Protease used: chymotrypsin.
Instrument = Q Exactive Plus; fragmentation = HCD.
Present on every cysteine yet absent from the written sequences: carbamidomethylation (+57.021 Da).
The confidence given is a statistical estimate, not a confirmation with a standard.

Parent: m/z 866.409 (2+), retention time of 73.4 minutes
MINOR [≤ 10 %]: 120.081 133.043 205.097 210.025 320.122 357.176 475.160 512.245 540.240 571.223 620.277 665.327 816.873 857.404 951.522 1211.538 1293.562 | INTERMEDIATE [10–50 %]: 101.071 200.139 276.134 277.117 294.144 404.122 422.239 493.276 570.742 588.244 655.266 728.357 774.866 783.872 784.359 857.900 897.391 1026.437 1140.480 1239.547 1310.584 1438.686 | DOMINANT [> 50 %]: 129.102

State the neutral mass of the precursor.
1730.803 Da, obtained as 2 × (m/z − 1.00728).

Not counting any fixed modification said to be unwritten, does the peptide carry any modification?
No.

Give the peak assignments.
  294.144 y2+
  422.239 y3+
  493.276 y4+
  665.327 y11++
  816.873 y14++
  540.240 b5+
  655.266 b6+
  897.391 b8+
  1026.437 b9+
  1140.480 b10+
  570.742 b10++
  1239.547 b11+
  620.277 b11++
  1310.584 b12+
  1438.686 b13+
  783.872 b14++
  276.134 y2-H2O+
  277.117 y2-NH3+
  1293.562 b12-NH3+
  774.866 b14-H2O++
  512.245 a5+
  857.404 p-H2O++
  857.900 p-NH3++
  200.139 int. AK
  357.176 int. IEN
  101.071 immonium Q
  120.081 immonium F

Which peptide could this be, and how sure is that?
VSTDHDEIENVAKQF
Confidence: 0.99
Alternatives: none

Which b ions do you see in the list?
b5, b6, b8, b9, b10, b11, b12, b13 and b14.